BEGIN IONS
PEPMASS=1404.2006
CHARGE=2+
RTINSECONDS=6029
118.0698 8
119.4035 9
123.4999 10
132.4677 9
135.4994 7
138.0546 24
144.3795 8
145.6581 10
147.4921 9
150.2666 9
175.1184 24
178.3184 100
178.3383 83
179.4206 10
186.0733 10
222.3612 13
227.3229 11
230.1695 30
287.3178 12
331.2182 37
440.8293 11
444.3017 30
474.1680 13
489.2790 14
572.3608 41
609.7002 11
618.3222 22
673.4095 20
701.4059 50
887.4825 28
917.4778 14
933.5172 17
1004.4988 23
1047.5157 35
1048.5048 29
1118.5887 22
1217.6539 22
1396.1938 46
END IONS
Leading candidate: (tmt)-TLQEWC(cam)VGC(cam)EVVLSGIEEQVSR 99%
Modified residues: a TMT 6/10/11-plex tag on the N-terminus, carbamidomethylation on C6 and carbamidomethylation on C9; Calculated monoisotopic mass: 2806.3833 Da; Bond coverage: 11 of 21; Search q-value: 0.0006; Protein's organism: Homo sapiens
Ion assignments: 175.12 y1 +R | 489.28 y4 +QVS | 618.32 y5 +E | 917.48 y8 +GIE | 1004.50 y9 +S | 331.22 b1 +(tmt)-T | 444.30 b2 +L | 572.36 b3 +Q | 701.41 b4 +E | 887.48 b5 +W | 1047.52 b6 +C(cam) | 673.41 a4 | 230.17 cleaved tag

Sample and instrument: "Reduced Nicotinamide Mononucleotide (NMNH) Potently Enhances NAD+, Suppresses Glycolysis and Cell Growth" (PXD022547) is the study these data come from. Material from Homo sapiens was analysed. Recorded for this sample: material: cultured cells. The digest was prepared with trypsin. The spectra come from Orbitrap Fusion Lumos, and fragmentation was by HCD.